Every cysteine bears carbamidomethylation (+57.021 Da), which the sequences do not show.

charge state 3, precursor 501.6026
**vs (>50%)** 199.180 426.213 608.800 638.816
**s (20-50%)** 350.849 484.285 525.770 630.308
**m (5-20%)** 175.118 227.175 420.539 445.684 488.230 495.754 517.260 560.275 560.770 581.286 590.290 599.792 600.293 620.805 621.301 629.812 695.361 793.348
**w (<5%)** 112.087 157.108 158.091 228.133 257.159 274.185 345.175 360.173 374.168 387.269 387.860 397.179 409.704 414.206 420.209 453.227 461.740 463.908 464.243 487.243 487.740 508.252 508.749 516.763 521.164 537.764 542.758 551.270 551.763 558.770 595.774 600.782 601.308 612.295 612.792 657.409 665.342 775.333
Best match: unidentified

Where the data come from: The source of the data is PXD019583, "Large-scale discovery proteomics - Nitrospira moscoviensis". Sample source (organism): Nitrospira moscoviensis. Experimental condition: run type: fraction series; strain: M-1; genome: NZ_CP011801.1; material: cells; medium: NOB mineral salts medium with nitrite; setting: membrane bioreactor, steady state; extract: soluble protein fraction, high pH reversed-phase fractionated; fraction: high pH fraction 5. Protein cleavage by trypsin. The instrument in this experiment was Q Exactive.